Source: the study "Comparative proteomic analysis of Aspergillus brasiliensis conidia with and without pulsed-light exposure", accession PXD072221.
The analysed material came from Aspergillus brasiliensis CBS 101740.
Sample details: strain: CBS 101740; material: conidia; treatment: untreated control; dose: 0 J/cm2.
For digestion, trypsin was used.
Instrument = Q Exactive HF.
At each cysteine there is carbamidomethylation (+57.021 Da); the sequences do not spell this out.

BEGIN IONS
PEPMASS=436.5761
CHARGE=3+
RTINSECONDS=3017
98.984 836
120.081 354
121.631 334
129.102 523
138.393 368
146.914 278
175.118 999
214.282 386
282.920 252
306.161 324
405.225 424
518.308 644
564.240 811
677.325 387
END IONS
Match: YRDELLIVMR
Chance of being right: 99%
Modifications: none
Chemical formula: C58H98N16O16S
Calculated mass: 1306.7067 Da
Precursor mass error: -0.2 ppm
Cleavages seen: 6 of 9
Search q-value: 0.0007
Protein match: Phospho-2-dehydro-3-deoxyheptonate aldolase (ASPBRDRAFT_465038, A0A1L9UT10)
Species: Aspergillus brasiliensis
Measured neutral mass: 1306.706 Da
Stretches of unproven order: Y1-E4
Marked peaks: y1 (175.12), b4 (564.24), y4 (518.31), y3 (405.23), b5 (677.33), y2 (306.16)